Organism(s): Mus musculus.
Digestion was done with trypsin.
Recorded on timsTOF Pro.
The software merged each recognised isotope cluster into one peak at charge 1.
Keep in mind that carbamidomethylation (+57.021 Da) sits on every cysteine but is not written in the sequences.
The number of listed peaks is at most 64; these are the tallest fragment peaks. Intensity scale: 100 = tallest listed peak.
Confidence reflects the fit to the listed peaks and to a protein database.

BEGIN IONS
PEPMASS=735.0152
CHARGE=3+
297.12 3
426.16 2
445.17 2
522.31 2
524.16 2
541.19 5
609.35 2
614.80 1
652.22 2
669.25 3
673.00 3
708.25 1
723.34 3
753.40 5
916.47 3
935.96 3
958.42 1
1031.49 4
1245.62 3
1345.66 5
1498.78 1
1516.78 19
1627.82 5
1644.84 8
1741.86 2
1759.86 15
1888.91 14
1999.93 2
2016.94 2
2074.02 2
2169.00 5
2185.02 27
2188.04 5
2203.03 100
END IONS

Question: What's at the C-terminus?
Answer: It is arginine (R).

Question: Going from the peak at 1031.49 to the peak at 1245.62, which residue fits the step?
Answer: A gap of 214.13 fits lysine (K) with hydroxyisobutyrylation, residue mass 214.13.

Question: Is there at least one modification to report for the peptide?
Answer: Yes. Modification entry: hydroxyisobutyrylation on K10.

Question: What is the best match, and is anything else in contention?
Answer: {"EGQEDQGLTK[hydroxyisobutyryl]DYGSSPLHR": "probable, 90%"}

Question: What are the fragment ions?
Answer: prec (2203.03), y(13) (1516.78), y(15) (1759.86), y(16) (1888.91), y(14) (1644.84), y(7) (753.40), b(5)-18 (541.19), y(14)-17 (1627.82), y(9) (1031.49), y(8) (916.47), y(17)^3+ (673.00), y(10) (1245.62), y(16)-18^2+ (935.96), b(3)-18 (297.12), b(6)-18 (669.25), y(5) (609.35), b(4)-18 (426.16), y(17)-17 (1999.93), y(15)-18 (1741.86), y(4) (522.31), b(9) (958.42), y(13)-18 (1498.78), y(10)-17^2+ (614.80)